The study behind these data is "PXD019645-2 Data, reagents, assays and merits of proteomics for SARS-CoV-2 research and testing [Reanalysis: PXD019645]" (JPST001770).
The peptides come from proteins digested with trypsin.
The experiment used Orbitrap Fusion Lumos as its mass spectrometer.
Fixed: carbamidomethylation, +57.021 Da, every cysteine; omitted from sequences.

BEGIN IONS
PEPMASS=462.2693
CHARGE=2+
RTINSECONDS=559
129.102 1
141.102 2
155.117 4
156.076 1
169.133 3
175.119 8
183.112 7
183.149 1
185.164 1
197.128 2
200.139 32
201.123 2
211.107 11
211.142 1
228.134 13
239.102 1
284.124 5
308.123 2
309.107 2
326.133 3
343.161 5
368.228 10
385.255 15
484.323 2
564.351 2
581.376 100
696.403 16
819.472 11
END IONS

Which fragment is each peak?
internal PV-CO (169.133), y1 (175.119), internal PL-CO (183.149), internal PV (197.128), a2 (200.139), b2-NH3 (211.107), internal PL (211.142), b2 (228.134), b3-NH3 (326.133), b3 (343.161), y3-NH3 (368.228), y3 (385.255), y4 (484.323), y5-NH3 (564.351), y5 (581.376), y6 (696.403)

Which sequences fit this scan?
* NLDPVPLR: secure

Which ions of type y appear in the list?
y1, y3, y4, y5 and y6.